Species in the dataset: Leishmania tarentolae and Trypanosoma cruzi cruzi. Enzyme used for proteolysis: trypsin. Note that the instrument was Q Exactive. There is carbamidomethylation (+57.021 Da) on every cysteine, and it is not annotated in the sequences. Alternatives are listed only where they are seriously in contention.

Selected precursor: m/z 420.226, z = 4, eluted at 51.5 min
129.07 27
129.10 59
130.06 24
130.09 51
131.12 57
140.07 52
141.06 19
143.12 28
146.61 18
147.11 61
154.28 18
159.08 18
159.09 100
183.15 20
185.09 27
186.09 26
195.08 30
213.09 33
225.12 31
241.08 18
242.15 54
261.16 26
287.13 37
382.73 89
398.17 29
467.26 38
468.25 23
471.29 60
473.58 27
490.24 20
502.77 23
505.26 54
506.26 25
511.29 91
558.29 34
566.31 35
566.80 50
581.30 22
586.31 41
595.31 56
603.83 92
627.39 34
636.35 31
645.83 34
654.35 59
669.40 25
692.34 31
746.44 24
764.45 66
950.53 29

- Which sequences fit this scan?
  LQETGQAWHRPINK
P(correct): 0.99

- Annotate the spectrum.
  {"y1-H2O": 129.10, "y1-NH3": 130.09, "y1": 147.11, "imm(W)": 159.09, "internal GQ": 186.09, "b2-NH3": 225.12, "b2": 242.15, "y2": 261.16, "internal TGQ": 287.13, "y6^2": 382.73, "y7-NH3^2": 467.26, "y4": 471.29, "y8^2": 511.29, "y9-NH3^2": 566.80, "y10-NH3^2": 595.31, "y10^2": 603.83, "y5": 627.39, "y11-NH3^2": 645.83, "y11^2": 654.35, "y6": 764.45, "y7": 950.53}

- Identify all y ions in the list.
  y1, y2, y4, y5, y6, y7, y8, y10 and y11.

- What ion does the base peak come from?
  Assignment for m/z 159.09: imm(W), i.e. the immonium ion of tryptophan.